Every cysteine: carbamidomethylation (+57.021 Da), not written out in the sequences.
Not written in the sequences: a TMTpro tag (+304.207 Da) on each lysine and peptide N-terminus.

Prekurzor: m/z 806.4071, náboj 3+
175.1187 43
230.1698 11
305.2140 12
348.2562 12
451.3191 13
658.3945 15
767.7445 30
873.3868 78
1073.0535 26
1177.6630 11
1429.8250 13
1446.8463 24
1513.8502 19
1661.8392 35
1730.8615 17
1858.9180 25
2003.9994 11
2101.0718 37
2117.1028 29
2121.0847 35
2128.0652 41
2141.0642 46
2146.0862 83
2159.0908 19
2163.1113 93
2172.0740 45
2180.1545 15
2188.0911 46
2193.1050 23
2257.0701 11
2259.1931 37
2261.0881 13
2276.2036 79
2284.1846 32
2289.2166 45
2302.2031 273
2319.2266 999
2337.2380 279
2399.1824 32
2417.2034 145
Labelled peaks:
| m/z | ion |
|---|---|
| 175.1187 | y1 |
| 873.3868 | y7 |
| 1661.8392 | y14 |
| 1730.8615 | y15-H3PO4 |
| 1858.9180 | y16-H3PO4 |
| 658.3945 | b3-H3PO4 |
| 1177.6630 | b8-H3PO4 |
| 1446.8463 | b10-H3PO4 |
| 1073.0535 | b16-H3PO4^2 |
| 2417.2034 | parent |
| 305.2140 | intact tag |
Ranking:
1) RQS(+79.97)FTSLALRPQSPCER - 75%
2) RQSFTS(+79.97)LALRPQSPCER - 10%
3) RQSFT(+79.97)SLALRPQSPCER - 5%
Positional isomers that this scan does not fully resolve.
Neutral mass: 2416.199 Da

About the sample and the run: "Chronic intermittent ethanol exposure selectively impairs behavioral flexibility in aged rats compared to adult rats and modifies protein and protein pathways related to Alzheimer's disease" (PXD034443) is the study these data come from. Species of origin: Rattus norvegicus. Experimental condition: material: hippocampus; time: aged (70 weeks old at start); extract: phosphopeptide enrichment; tmt mix: ethanol gavage and water gavage rats; fraction: 5. The digesting enzyme was trypsin. Measured on Q Exactive HF.